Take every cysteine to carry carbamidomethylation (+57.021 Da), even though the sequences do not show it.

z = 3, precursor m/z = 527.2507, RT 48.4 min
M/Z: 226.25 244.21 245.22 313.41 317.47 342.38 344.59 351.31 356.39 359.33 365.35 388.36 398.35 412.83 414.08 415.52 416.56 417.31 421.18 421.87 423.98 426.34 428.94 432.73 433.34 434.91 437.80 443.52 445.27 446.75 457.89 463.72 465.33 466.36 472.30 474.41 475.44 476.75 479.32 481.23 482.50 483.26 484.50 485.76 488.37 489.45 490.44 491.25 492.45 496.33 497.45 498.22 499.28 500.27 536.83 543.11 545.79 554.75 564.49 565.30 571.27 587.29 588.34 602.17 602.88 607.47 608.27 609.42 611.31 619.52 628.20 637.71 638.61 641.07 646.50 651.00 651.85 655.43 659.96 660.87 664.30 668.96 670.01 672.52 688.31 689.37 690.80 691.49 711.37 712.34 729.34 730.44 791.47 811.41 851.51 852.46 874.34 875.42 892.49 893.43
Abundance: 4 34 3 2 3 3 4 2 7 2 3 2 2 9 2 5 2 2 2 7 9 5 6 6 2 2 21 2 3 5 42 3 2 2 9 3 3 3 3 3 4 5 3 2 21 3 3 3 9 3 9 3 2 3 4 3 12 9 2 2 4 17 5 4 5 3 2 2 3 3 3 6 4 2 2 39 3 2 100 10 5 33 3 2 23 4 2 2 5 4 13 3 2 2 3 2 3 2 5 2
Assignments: y(2) (244.21), y(4) (472.30), y(5) (587.29), y(6) (688.31), y(7) (851.51), b(4) (500.27), b(5) (571.27), b(6) (628.20), b(7) (729.34), b(8) (892.49), b(9)++ (497.45), b(10)++ (554.75), b(12)++ (668.96), b(8)-H2O++ (437.80), b(9)-H2O++ (488.37), b(10)-H2O++ (545.79), b(12)-H2O++ (659.96), y(5) iso1 (588.34), y(6) iso1 (689.37), b(7) iso1 (730.44), b(8) iso1 (893.43)
Best match: SFHQAGTYTDIDPK
ID confidence: 0.99
Modifications: none | Monoisotopic mass: 1578.7314 Da | Precursor error: -0.7 ppm | Backbone bonds with an ion: 8 of 13 | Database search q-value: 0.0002

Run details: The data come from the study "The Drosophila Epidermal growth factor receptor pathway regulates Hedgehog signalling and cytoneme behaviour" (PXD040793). The sample was taken from Drosophila melanogaster. The study asks how the EGFR pathway regulates Hedgehog signalling and cytoneme behaviour in Drosophila epithelia, with a focus on the Hh co-receptor Ihog. To find Ihog-binding proteins, larvae expressing Ihog-RFP or RFP alone were lysed, the tagged proteins were pulled down with RFP-Trap beads, and the co-precipitated proteins were identified by LC-MS/MS. Experimental condition: material: whole larvae; genotype: act-Gal4, Gal80ts > UAS-Ihog-RFP; treatment: RFP-Trap pull-down of Ihog-RFP; time: 18 h transgene expression; extract: RFP-Trap immunoprecipitate. Digested with trypsin. The measurements used LTQ Orbitrap Velos as the mass spectrometer and CID for fragmentation. Expect fragment mass errors of up to 0.5 m/z.